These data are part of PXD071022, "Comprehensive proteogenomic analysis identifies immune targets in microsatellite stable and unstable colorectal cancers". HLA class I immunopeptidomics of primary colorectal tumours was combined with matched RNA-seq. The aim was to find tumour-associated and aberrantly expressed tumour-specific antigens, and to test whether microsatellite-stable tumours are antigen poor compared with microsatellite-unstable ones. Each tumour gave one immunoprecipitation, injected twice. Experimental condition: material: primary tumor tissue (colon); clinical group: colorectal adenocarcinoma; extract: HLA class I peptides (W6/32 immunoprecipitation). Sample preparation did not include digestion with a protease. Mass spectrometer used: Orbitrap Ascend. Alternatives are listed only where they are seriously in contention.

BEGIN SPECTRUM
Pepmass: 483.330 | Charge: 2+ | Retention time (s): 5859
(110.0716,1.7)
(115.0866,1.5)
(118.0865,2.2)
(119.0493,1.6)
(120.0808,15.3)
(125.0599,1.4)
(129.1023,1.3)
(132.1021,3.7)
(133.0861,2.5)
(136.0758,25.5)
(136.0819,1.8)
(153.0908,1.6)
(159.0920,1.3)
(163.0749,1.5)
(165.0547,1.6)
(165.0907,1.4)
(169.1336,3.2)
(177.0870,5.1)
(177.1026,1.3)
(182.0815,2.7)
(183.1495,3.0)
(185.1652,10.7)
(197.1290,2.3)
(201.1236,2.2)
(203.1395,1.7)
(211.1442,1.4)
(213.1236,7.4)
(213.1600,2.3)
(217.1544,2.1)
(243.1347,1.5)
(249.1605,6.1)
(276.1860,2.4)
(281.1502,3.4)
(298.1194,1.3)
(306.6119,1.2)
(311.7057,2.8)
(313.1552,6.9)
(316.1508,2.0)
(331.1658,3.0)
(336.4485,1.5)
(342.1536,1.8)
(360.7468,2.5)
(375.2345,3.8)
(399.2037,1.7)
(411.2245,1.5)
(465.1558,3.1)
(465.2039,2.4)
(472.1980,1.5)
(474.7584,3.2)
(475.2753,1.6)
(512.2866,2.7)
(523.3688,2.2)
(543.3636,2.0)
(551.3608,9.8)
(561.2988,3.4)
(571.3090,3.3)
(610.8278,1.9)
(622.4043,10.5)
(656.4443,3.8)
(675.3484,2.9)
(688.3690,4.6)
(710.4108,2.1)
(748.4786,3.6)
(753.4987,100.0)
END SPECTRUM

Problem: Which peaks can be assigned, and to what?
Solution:
132.10 → y1+
203.14 → y2+
543.36 → y5+
656.44 → y6+
753.50 → y7+
213.16 → b2+
185.17 → a2+
622.40 → internal PLRIAA

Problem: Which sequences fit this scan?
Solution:
1. LVPLRIAAL (highly likely, 95%)

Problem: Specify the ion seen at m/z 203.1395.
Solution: m/z 203.1395, ion y2+, the last 2 residues (AL), charge 1+.

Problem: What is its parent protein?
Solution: Transformation/transcription domain-associated protein (TRRAP, Q9Y4A5), residues 1362 to 1370.

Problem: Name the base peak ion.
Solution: The m/z 753.4987 peak is y7+, meaning the last 7 residues (PLRIAAL), charge 1+.